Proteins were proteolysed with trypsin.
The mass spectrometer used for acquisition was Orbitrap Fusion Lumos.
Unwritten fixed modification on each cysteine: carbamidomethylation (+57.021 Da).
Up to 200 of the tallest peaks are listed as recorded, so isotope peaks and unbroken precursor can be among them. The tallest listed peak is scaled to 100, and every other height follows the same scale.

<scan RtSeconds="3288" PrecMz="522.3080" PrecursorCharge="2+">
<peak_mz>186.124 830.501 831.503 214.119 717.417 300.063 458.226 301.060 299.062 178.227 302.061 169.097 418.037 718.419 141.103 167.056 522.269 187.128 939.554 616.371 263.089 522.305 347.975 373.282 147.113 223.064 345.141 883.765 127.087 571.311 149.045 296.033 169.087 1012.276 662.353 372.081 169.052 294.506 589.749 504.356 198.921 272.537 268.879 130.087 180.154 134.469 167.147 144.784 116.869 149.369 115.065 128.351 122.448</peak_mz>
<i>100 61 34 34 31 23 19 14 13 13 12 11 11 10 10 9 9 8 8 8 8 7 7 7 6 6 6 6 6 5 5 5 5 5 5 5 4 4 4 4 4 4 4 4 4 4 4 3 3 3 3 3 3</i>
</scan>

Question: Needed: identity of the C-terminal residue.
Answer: Lysine, symbol K.

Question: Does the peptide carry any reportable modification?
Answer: No, none.

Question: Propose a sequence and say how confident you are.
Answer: NVITNELLK (confident, 99%)

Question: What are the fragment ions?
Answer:
m/z 147.113: y1 +K
m/z 373.282: y3 +LL
m/z 616.371: y5 +NE
m/z 717.417: y6 +T
m/z 830.501: y7 +I
m/z 214.119: b2 +NV
m/z 130.087: y1-NH3
m/z 186.124: a2
m/z 345.141: internal-TNE
m/z 458.226: internal-ITNE
m/z 187.128: a2 iso1
m/z 718.419: y6 iso1
m/z 831.503: y7 iso1